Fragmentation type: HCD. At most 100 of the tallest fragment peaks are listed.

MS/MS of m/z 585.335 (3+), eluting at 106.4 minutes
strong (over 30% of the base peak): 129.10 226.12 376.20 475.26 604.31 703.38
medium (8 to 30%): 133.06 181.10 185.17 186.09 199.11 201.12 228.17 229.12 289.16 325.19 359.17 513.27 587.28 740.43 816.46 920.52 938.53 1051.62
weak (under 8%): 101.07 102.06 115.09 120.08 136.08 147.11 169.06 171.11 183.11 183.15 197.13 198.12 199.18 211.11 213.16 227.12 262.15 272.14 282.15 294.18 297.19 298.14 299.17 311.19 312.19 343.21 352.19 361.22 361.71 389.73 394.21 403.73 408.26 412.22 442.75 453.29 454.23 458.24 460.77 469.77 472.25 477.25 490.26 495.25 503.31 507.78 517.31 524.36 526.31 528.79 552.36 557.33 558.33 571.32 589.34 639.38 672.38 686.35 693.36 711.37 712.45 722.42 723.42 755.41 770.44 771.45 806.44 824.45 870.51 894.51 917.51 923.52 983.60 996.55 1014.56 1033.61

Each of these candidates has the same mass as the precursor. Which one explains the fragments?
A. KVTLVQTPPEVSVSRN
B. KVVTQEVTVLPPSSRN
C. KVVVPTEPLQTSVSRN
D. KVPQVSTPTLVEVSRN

KVPQVSTPTLVEVSRN, option D.

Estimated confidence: 99%
Assignments: immonium Q at 101.07 | immonium E at 102.06 | y1 at 133.06 | internal TP-CO at 171.11 | internal TP-H2O at 181.10 | internal LV-CO at 185.17 | internal VP at 197.13 | internal PQ-CO at 198.12 | internal TP at 199.11 | internal VE-CO at 201.12 | internal VE-H2O at 211.11 | internal LV at 213.16 | internal PQ at 226.12 | b2 at 228.17 | internal VE at 229.12 | y2-NH3 at 272.14 | y2 at 289.16 | internal PTL-H2O at 294.18 | b6-H2O^2 at 311.19 | internal PTL at 312.19 | internal VPQ at 325.19 | y6^2 at 352.19 | y3-NH3 at 359.17 | b7-H2O^2 at 361.71 | y3 at 376.20 | internal PQVS at 412.22 | b4 at 453.29 | y4-NH3 at 458.24 | b9-H2O^2 at 460.77 | b9^2 at 469.77 | internal EVSR at 472.25 | y4 at 475.26 | y9^2 at 507.78 | internal PQVST at 513.27 | b10-H2O^2 at 517.31 | b10^2 at 526.31 | b5 at 552.36 | y5-NH3 at 587.28 | y5 at 604.31 | b6 at 639.38 | y6-NH3 at 686.35 | y6 at 703.38 | b7-H2O at 722.42 | b7 at 740.43 | y14-NH3^2 at 755.41 | y7 at 816.46 | y8 at 917.51 | b9-H2O at 920.52 | b9 at 938.53 | y9-H2O at 996.55 | y9 at 1014.56 | b10-H2O at 1033.61 | b10 at 1051.62